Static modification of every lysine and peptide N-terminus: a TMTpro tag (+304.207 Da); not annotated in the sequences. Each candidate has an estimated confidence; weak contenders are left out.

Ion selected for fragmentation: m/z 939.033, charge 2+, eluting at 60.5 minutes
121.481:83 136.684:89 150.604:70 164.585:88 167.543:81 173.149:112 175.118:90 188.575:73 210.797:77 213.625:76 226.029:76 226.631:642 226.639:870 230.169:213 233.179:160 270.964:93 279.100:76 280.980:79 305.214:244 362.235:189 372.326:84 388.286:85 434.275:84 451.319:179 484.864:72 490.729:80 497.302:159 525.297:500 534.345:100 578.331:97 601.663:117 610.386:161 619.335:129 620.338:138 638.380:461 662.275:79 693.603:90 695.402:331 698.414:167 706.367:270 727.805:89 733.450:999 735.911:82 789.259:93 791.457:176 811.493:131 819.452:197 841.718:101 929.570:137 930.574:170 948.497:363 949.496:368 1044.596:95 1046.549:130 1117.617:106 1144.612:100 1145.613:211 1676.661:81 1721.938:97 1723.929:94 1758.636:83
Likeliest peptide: GQESIEPVPGQK
Est. probability: 0.99
Next best: -
Matched intensity: 31% | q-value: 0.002 | Protein match: Translation initiation factor eIF2B subunit gamma (Eif2b3, B1AUN2) | Order not fixed by the main ion series: Q2-E3, P7-V8, P9-Q11
Explained peaks: y4 = 733.450 | b6 isotope = 949.496 | b6 = 948.497 | b4 = 706.367 | tag ion = 305.214 | b5 = 819.452 | b1 = 362.235 | y1 = 451.319 | a5 = 791.457 | y6 = 929.570 | b3 = 619.335 | b8 = 1144.612

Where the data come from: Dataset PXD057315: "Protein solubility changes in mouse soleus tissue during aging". Species of origin: Mus musculus. The digest was prepared with trypsin. The spectra come from Orbitrap Exploris 480, and fragmentation was by HCD.